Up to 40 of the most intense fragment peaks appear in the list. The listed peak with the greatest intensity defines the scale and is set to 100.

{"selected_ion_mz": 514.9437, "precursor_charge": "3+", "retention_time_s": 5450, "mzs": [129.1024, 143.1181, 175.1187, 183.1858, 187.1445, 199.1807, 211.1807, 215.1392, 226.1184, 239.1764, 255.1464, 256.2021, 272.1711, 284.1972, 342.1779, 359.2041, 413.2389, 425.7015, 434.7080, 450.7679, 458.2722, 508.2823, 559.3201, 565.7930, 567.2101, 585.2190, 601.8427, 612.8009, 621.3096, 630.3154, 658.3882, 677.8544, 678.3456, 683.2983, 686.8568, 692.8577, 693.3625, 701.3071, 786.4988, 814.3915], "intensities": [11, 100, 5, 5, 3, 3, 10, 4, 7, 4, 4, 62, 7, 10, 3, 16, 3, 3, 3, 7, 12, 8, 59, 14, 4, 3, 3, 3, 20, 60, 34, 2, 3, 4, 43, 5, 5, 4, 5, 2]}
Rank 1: (+57.02)-LLEDDNKVTVSPR (0.85)
Modified residues: carbamidomethylation on the N-terminus
Bond coverage: 11 of 12
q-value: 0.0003
Neutral mass: 1541.809 Da
Labelled peaks: a1 = 143.1181, y1 = 175.1187, y2-NH3 = 255.1464, a2 = 256.2021, y2 = 272.1711, b2 = 284.1972, y3-NH3 = 342.1779, y3 = 359.2041, b3 = 413.2389, b7-NH3^2 = 434.7080, y8^2 = 450.7679, y4 = 458.2722, y9^2 = 508.2823, y5 = 559.3201, y10^2 = 565.7930, y11-H2O^2 = 621.3096, y11^2 = 630.3154, y6 = 658.3882, y12-H2O^2 = 677.8544, y12-NH3^2 = 678.3456, y12^2 = 686.8568

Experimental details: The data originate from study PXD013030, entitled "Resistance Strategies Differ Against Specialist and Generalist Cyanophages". Experimental condition: organism: Synechococcus; treatment: cyanophage infection. Digestion protease: trypsin. The spectra come from Q Exactive, and fragmentation was by HCD.